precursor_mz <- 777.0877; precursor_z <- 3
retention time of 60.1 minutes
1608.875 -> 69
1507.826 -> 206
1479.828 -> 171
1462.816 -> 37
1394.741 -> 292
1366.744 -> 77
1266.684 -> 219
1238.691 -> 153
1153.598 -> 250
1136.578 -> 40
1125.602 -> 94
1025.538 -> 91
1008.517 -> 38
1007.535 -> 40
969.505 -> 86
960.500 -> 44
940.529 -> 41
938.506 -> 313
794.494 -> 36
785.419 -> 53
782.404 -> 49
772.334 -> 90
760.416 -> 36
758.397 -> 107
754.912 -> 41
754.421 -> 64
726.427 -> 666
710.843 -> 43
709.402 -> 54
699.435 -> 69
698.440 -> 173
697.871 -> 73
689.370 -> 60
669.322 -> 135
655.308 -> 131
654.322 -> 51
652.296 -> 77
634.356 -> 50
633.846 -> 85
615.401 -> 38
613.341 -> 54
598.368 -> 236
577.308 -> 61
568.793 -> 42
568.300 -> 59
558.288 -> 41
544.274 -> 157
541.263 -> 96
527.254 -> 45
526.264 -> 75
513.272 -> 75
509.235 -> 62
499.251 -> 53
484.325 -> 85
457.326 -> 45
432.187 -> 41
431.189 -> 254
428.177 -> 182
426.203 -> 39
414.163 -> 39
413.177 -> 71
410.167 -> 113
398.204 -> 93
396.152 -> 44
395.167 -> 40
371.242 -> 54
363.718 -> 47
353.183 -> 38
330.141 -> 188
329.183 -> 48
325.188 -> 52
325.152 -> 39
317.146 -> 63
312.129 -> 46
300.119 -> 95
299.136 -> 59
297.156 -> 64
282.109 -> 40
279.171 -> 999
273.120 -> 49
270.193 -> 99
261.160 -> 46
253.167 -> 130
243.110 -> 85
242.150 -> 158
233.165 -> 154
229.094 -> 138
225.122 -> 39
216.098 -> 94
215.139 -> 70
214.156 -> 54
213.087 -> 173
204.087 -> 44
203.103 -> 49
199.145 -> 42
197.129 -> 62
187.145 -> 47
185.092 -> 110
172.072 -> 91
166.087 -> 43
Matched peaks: 172.07 (internal GN), 185.09 (internal PD-CO), 187.15 (internal TL-CO), 197.13 (internal TL-H2O), 203.10 (internal TT), 213.09 (internal PD), 214.16 (internal QL-CO), 215.14 (internal TL), 216.10 (internal SQ), 229.09 (internal GNG), 242.15 (internal QL), 243.11 (internal NQ), 253.17 (b2-NH3), 261.16 (y2-H2O), 270.19 (b2), 273.12 (internal TGN), 279.17 (y2), 282.11 (internal PDS-H2O), 300.12 (internal PDS), 329.18 (internal TLN), 330.14 (internal TGNG), 363.72 (b6++), 371.24 (b3), 428.18 (internal QPDS), 484.33 (b4), 513.27 (b9++), 541.26 (internal PDSQL), 568.30 (b10-H2O++), 568.79 (b10-NH3++), 577.31 (b10++), 598.37 (b5), 633.85 (b11++), 669.32 (internal PDSQLQ), 697.87 (b12++), 709.40 (b6-NH3), 726.43 (b6), 754.42 (b13++), 938.51 (b8), 960.50 (b18-H2O++), 969.51 (b18++), 1007.54 (b9-H2O), 1008.52 (b9-NH3), 1025.54 (b9), 1125.60 (a10), 1136.58 (b10-NH3), 1153.60 (b10), 1238.69 (a11), 1266.68 (b11), 1366.74 (a12), 1394.74 (b12), 1479.83 (a13), 1507.83 (b13), 1608.88 (b14)
Proposed sequence: LRTLNQPDSQLQLTTGNGLFL
Certainty: 99%
Runners-up: none
Modifications: none
Calculated mass: 2328.2438 Da
Intensity explained: 69%
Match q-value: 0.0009
Species: Homo sapiens

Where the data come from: The sample was obtained from Homo sapiens. Sample conditions: material: urine; method: CE-MS/MS, Orbitrap Velos, positive mode, HCD. Protease treatment was omitted before the peptides were measured.